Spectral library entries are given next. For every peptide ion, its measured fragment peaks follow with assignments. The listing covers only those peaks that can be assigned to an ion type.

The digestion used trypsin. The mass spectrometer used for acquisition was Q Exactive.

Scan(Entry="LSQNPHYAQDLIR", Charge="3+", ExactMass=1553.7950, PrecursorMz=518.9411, mass=[110.0722,136.0763,173.1290,175.1195,198.0884,201.1241,207.1256,216.0987,235.1203,243.1087,244.0932,271.1768,273.1353,288.2039,301.1305,330.1415,401.2880,516.3137,644.3759,715.4119,878.4775,1015.5393,1112.5847,1226.6293,1337.6633], y=[0.32,0.19,0.20,0.30,0.08,0.06,0.14,0.23,0.35,0.03,0.03,0.04,0.06,0.04,0.08,0.04,0.27,0.05,0.09,0.42,1.00,0.61,0.57,0.03,0.09], ann=["immonium H","immonium Y","a2","y1","internal-SQ-H2O","b2","internal-PH-CO","internal-SQ","internal-PH","internal-QN","internal-QD","y2-NH3","internal-HY-CO","y2","internal-HY","internal-SQN","y3","y4","y5","y6","y7","y8","y9","y10","y11-NH3"])
Chance of being right: 0.99